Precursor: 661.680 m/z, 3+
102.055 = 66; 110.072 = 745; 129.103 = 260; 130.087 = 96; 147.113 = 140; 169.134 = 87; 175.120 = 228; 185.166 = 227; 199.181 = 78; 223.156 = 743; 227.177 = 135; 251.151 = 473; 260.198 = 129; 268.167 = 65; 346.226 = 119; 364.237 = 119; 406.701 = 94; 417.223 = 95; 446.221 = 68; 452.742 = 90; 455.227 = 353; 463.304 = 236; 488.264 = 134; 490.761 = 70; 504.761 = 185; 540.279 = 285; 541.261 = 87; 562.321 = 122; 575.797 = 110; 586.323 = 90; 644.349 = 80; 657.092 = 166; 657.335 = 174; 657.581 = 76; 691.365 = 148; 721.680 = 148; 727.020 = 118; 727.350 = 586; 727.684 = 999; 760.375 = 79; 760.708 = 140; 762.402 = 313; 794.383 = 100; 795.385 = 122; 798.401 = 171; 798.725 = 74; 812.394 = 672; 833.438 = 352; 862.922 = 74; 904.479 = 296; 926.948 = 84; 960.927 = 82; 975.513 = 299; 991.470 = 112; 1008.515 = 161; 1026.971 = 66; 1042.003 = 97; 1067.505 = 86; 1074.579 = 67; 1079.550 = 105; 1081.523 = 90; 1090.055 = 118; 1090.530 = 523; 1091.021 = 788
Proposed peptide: EAPRAESAPVAAAAEAKTDK (confidence 0.90)
Theoretical neutral mass: 1982.0069 Da; Share of listed intensity explained: 36%; Neutral mass: 1982.018 Da
Ion assignments: 102.055 (a1), 129.103 (y1-H2O), 130.087 (y1-NH3), 147.113 (y1), 268.167 (internal APV), 406.701 (b8^2), 417.223 (y8^2), 446.221 (b9-H2O^2), 452.742 (y9^2), 455.227 (b9^2), 488.264 (y10^2), 504.761 (b10^2), 540.279 (b11^2), 562.321 (y5), 575.797 (b12^2), 586.323 (y12^2), 691.365 (y6), 762.402 (y7), 794.383 (b8-H2O), 812.394 (b8), 833.438 (y8), 904.479 (y9), 975.513 (y10), 1008.515 (b10), 1074.579 (y11), 1079.550 (b11)

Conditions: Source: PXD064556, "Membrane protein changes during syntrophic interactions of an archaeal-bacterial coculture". Organisms in this study: Nitratidesulfovibrio vulgaris str. Hildenborough and Methanococcus maripaludis S2. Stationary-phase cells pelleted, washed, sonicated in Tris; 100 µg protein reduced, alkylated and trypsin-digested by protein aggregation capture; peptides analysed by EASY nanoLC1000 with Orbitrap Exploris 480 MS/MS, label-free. Sample conditions: material: whole cells; medium: CCMA medium, anaerobic, 37 °C; time: stationary phase. Cleavage enzyme: trypsin. The instrument was Orbitrap Exploris 480, and the fragmentation method was HCD.